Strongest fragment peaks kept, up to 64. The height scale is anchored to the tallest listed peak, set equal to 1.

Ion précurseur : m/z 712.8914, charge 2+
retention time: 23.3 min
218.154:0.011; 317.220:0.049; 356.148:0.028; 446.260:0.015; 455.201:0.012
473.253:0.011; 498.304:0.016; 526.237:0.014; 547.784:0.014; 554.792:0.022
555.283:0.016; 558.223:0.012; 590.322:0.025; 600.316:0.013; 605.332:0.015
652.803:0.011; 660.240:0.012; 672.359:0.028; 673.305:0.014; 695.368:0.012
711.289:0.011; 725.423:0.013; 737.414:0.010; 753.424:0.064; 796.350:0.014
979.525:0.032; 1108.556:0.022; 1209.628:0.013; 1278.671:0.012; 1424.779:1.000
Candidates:
1) LLRDGPTPEEVAK: near certain, 99%
Mods: none
Formula: C62H105N17O21
Calculated mass: 1423.7671 Da
Mass error: +0.8 ppm
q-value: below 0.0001
Protein: M16 family peptidase (CCNA_02661, A0A0H3CB39)
Protein's organism: Caulobacter vibrioides
Order not fixed by the main ion series: L1-D4, G5-T7, P8-E9
Marked peaks: 218.154 (y2); 317.220 (y3); 446.260 (y4); 498.304 (b4); 554.792 (b10 2+); 672.359 (y6); 753.424 (b7); 979.525 (b9); 1108.556 (b10); 1278.671 (b12); 1424.779 (precursor)

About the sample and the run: Organism of origin: Caulobacter vibrioides NA1000. Experimental condition: strain: NA1000; material: whole cells. The digesting enzyme was trypsin. The mass spectrometer was timsTOF Pro.